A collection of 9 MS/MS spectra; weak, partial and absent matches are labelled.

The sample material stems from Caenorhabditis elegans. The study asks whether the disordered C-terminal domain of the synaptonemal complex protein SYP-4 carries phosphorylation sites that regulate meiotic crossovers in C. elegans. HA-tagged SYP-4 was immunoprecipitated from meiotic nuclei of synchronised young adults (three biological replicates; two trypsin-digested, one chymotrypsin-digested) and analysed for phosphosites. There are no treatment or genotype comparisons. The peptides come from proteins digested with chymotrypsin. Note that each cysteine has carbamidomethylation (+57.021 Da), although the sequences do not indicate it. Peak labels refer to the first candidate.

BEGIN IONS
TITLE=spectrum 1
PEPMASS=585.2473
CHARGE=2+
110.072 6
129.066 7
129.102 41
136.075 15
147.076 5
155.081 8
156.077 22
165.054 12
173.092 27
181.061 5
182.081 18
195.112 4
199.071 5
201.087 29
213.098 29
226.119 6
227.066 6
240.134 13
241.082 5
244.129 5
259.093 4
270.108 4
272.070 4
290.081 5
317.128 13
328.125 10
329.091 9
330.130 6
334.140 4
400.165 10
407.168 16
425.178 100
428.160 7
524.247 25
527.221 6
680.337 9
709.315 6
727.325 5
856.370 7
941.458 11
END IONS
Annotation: 110.072 [imm. H]; 156.077 [y1]; 173.092 [a2]; 201.087 [b2]; 213.098 [y2]; 241.082 [int EE-H2O]; 259.093 [int EE]; 270.108 [int PDG]; 272.070 [int EC-H2O]; 290.081 [int EC]; 317.128 [int CGV]; 328.125 [y3]; 330.130 [b3]; 407.168 [y4-H2O]; 425.178 [y4]; 524.247 [y5]; 680.337 [y7]
First choice: AEECGVVPDGH - 0.99
Calculated mass: 1168.4819 Da
Error: -1.6 ppm
Neutral mass: 1168.480 Da

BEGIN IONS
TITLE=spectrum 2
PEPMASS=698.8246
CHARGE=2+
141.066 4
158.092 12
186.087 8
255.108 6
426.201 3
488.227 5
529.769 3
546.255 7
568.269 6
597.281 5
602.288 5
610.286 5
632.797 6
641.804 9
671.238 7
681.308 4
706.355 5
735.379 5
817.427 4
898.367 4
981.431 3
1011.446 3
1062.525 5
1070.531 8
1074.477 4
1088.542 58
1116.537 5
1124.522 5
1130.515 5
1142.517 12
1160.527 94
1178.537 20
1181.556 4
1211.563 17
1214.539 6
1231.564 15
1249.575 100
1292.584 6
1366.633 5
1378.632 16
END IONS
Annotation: 158.092 [a2]; 186.087 [b2]; 255.108 [b3-H2O]; 671.238 [y6]; 898.367 [y8]; 1011.446 [y9]; 1124.522 [y10]; 1142.517 [b11-H2O]; 1160.527 [b11]; 1211.563 [y11]; 1214.539 [b12-NH3]; 1231.564 [b12]
First choice: NASLIQVSPPDAF with a calcium ion in place of two protons (+37.947 Da) (unlocalised) - 0.90
Neutral mass: 1395.635 Da

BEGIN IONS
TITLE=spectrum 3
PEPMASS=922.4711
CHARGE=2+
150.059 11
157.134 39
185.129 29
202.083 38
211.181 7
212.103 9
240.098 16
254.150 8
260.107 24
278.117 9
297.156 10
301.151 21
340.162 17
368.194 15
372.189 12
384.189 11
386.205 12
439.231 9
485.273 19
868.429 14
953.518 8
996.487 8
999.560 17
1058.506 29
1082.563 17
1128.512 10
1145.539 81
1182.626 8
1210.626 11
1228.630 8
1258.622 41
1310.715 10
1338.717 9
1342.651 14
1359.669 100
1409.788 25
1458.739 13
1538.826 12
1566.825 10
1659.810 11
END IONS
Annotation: 150.059 [y1]; 157.134 [a2]; 185.129 [b2]; 202.083 [int SN]; 212.103 [int PN]; 254.150 [b3-H2O]; 260.107 [y2-H2O]; 278.117 [y2]; 301.151 [int SNV]; 340.162 [int PNQ]; 368.194 [b4-H2O]; 386.205 [b4]; 439.231 [int PNQV]; 485.273 [b5]; 999.560 [b10]; 1058.506 [y9]; 1128.512 [y10-NH3]; 1145.539 [y10]; 1258.622 [y11]; 1310.715 [a13]; 1338.717 [b13]; 1342.651 [y12-NH3]; 1359.669 [y12]; 1458.739 [y13]; 1538.826 [a15]; 1566.825 [b15]; 1659.810 [y15]
First choice: AISNVTISGRPNQVEQM - 0.99
Calculated mass: 1842.9258 Da
Error: +1.0 ppm
Neutral mass: 1842.928 Da

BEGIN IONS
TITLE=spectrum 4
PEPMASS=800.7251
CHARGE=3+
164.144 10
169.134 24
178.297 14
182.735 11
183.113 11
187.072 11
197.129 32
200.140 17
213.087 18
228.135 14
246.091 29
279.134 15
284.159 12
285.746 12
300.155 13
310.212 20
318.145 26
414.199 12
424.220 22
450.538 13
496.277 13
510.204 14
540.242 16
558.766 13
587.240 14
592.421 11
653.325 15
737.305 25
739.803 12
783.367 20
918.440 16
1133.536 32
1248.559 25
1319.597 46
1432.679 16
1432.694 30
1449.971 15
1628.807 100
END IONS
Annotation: 169.134 [int PV-CO]; 187.072 [int GE]; 197.129 [int PV]; 200.140 [a3]; 228.135 [b3]; 246.091 [int MN]; 300.155 [int LGE]; 310.212 [int IPV]; 414.199 [b5]; 496.277 [int PVLAD]; 540.242 [y4]; 653.325 [y5]; 918.440 [y7]; 1133.536 [y9]; 1248.559 [y10]; 1319.597 [y11]; 1432.679 [y12]; 1628.807 [y14]
First choice: GGLGEMNIPVLADTNHQISRDY - 0.90
Calculated mass: 2399.1540 Da
Error: -0.2 ppm
Neutral mass: 2399.153 Da

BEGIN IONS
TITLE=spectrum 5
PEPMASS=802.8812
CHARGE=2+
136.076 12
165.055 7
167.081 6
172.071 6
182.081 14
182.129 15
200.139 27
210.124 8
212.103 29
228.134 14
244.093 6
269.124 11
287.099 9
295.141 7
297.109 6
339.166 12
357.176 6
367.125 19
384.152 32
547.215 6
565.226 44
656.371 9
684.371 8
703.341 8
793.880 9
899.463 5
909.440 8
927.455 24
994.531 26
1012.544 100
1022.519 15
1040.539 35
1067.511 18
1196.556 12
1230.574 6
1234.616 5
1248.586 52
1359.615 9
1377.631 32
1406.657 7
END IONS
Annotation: 136.076 [imm. Y]; 172.071 [int NG]; 182.081 [y1]; 200.139 [a2]; 210.124 [b2-H2O]; 212.103 [int PN]; 228.134 [b2]; 269.124 [int PNG]; 287.099 [int NGD]; 297.109 [y2]; 339.166 [b3-H2O]; 357.176 [b3]; 384.152 [int PNGD]; 547.215 [y5-H2O]; 565.226 [y5]; 684.371 [int PERTSI]; 703.341 [b13-H2O^2+]; 793.880 [precursor-H2O^2+]; 899.463 [a8]; 909.440 [b8-H2O]; 927.455 [b8]; 1012.544 [a9]; 1022.519 [b9-H2O]; 1040.539 [b9]; 1230.574 [y11-H2O]; 1234.616 [b11-NH3]; 1248.586 [y11]; 1359.615 [y12-H2O]; 1377.631 [y12]; 1406.657 [b13-NH3]
First choice: QVEPERTSIPNGDY - 0.90
Calculated mass: 1603.7478 Da
Error: +0.0 ppm
Neutral mass: 1603.748 Da

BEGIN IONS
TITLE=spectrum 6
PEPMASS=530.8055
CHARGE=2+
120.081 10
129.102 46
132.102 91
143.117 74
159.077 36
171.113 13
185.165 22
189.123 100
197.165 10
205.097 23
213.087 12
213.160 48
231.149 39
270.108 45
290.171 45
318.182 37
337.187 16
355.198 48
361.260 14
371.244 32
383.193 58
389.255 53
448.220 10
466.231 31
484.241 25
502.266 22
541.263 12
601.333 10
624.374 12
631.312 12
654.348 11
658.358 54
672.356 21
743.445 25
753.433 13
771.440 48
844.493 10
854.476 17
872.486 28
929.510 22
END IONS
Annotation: 120.081 [imm. F]; 132.102 [y1]; 159.077 [int TG]; 171.113 [y2-H2O]; 189.123 [y2]; 213.087 [int PD]; 270.108 [int PDG]; 290.171 [y3]; 361.260 [a3]; 371.244 [b3-H2O]; 383.193 [int PDGL]; 389.255 [b3]; 484.241 [int PDGLT]; 541.263 [int PDGLTG]; 601.333 [b5]; 654.348 [y7-H2O]; 658.358 [b6]; 672.356 [y7]; 743.445 [a7]; 753.433 [b7-H2O]; 771.440 [b7]; 844.493 [a8]; 854.476 [b8-H2O]; 872.486 [b8]; 929.510 [b9]
First choice: KLFPDGLTGL - 0.99
Calculated mass: 1059.5964 Da
Error: +0.0 ppm
Neutral mass: 1059.596 Da

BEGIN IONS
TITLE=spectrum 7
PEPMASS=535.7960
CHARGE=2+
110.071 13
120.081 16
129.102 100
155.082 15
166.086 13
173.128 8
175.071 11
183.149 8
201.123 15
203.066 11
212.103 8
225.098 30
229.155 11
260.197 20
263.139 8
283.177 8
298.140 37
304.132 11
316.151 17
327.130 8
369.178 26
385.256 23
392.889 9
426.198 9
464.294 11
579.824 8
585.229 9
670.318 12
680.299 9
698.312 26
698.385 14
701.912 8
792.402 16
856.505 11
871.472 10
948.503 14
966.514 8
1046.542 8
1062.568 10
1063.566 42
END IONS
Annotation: 110.071 [imm. H]; 225.098 [b2]; 260.197 [y2]; 585.229 [b6]; 670.318 [a7]; 680.299 [b7-H2O]; 698.312 [b7]; 966.514 [y9-NH3]
First choice: SHSTDGLIKL - 0.80
Neutral mass: 1069.577 Da

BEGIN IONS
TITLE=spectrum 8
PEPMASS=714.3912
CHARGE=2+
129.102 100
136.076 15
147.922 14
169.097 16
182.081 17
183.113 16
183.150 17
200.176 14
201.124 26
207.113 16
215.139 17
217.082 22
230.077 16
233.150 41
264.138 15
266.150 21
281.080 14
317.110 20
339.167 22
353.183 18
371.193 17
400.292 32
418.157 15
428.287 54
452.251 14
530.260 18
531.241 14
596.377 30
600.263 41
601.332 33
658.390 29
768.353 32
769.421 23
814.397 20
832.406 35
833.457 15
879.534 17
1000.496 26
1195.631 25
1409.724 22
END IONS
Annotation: 200.176 [a2]; 215.139 [y2-H2O]; 230.077 [int GGD]; 233.150 [y2]; 266.150 [int PAP]; 317.110 [int SGGD]; 353.183 [int PAPS]; 371.193 [int PSVS]; 400.292 [a4]; 428.287 [b4]; 452.251 [int PAPSV]; 531.241 [y6-H2O]; 596.377 [b6]; 814.397 [y9-H2O]; 832.406 [y9]; 879.534 [b9]; 1000.496 [y11]; 1195.631 [b13]
First choice: KVTVPAPSVSGGDTL - 0.90
Calculated mass: 1426.7668 Da
Error: +0.8 ppm
Neutral mass: 1426.768 Da

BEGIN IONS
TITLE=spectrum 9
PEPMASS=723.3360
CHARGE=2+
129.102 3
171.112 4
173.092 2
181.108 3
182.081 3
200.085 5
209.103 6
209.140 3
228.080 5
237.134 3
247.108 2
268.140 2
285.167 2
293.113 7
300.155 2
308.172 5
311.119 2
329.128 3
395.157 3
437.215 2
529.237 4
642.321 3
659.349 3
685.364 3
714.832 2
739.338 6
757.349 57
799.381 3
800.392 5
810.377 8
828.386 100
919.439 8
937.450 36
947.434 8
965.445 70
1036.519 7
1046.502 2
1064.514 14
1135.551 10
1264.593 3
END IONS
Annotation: 171.112 [int VA]; 181.108 [int AH-CO]; 182.081 [y1]; 209.103 [int AH]; 209.140 [int HV-CO]; 237.134 [int HV]; 268.140 [b2-NH3]; 285.167 [b2]; 293.113 [y2-H2O]; 300.155 [int LDA]; 308.172 [int AHV]; 437.215 [int LDAH]; 529.237 [b4]; 642.321 [b5]; 739.338 [b6-H2O]; 757.349 [b6]; 800.392 [a7]; 810.377 [b7-H2O]; 828.386 [b7]; 937.450 [a8]; 947.434 [b8-H2O]; 965.445 [b8]; 1036.519 [a9]; 1046.502 [b9-H2O]; 1064.514 [b9]; 1135.551 [b10]; 1264.593 [b11]
First choice: QRDELDAHVAEY - 0.99
Calculated mass: 1444.6583 Da
Error: -0.6 ppm
Neutral mass: 1444.657 Da